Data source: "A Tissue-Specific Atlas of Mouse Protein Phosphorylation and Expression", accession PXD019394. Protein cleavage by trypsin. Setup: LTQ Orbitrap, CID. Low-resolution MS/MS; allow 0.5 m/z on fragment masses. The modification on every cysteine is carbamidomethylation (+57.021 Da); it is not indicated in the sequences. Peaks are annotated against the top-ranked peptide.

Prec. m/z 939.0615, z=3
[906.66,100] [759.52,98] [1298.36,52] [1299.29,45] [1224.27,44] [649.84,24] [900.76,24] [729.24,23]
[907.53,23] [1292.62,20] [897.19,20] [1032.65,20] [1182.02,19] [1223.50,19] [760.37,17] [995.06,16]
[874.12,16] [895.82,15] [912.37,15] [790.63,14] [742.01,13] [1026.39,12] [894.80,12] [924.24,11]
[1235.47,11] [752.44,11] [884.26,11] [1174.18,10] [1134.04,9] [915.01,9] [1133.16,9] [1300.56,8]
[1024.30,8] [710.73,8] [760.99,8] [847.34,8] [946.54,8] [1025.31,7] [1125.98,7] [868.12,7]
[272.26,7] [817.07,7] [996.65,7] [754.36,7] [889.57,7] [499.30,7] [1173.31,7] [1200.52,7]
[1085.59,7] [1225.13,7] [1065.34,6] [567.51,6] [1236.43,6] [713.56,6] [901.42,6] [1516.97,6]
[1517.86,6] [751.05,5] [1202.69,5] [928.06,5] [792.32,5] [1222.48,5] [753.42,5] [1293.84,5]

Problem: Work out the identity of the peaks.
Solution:
  272.26 y2
  752.44 y5
  912.37 y6
  1235.47 y9
  1292.62 y10
  759.52 y12²⁺
  817.07 y13²⁺
  995.06 y16²⁺
  924.24 b7
  1298.36 b10
  895.82 b15²⁺
  1032.65 b17²⁺
  729.24 b6-H3PO4
  1200.52 b10-H3PO4
  713.56 b12-H3PO4²⁺
  742.01 b13-H3PO4²⁺
  847.34 b15-H3PO4²⁺
  1133.16 b19-H3PO4²⁺
  1223.50 b20-H3PO4²⁺
  790.63 b13²⁺ or b14-H3PO4²⁺
  897.19 y14²⁺ or y15-H3PO4²⁺
  1182.02 b19²⁺ or y19-H2O²⁺
  906.66 parent-H3PO4³⁺
  753.42 y5 isotope
  1236.43 y9 isotope
  1299.29 b10 isotope

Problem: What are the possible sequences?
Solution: HHCPQS[Phospho]PVCDPQGPLICWLT[Phospho]PR, very high, 99%

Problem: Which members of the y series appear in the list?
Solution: y2, y5, y6, y9, y10, y12, y13 and y16.

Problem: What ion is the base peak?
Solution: At m/z 906.66 the ion is parent-H3PO4³⁺, which denotes the whole peptide after loss of phosphoric acid.

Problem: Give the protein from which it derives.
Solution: Interactor of HORMAD1 protein 1 (Iho1, Q6PDM4), residues 471 to 492.